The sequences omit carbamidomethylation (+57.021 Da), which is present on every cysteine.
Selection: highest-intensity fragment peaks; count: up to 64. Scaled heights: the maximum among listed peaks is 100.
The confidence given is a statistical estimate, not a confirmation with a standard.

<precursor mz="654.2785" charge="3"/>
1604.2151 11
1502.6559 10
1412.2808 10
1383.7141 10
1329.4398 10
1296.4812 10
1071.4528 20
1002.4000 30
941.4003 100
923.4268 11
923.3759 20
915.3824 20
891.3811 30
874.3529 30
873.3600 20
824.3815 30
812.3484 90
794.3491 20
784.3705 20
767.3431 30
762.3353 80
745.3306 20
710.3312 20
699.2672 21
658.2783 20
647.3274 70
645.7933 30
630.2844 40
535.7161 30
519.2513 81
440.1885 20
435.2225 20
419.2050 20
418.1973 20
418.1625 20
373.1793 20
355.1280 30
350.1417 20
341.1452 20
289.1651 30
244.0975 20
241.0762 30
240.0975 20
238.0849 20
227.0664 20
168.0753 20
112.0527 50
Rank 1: DTSHNSGLEEEDQTENR, probability 0.99
Modified residues: none; Explained intensity: 52%; Measured neutral mass: 1959.814 Da; Stretches of unproven order: D1-G7, D12-Q13, N16-R17
Peak labels: 289.1651 is y2 | 350.1417 is b7(2+) | 418.1973 is y3 | 440.1885 is int. TSHN | 519.2513 is y4 | 535.7161 is b10(2+) | 630.2844 is y5-17 | 699.2672 is b7 | 762.3353 is y6 | 794.3491 is b8-18 | 812.3484 is b8 | 873.3600 is y7-18 | 874.3529 is y7-17 | 891.3811 is y7 | 923.3759 is b9-18 | 941.4003 is b9 | 1002.4000 is y8-18 | 1296.4812 is b12-18 | 1502.6559 is y13-18

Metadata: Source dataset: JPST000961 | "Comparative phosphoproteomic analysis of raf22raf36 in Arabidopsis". Organism of origin: Arabidopsis thaliana. Proteolysis: trypsin. The mass spectrometer used for acquisition was TripleTOF 5600.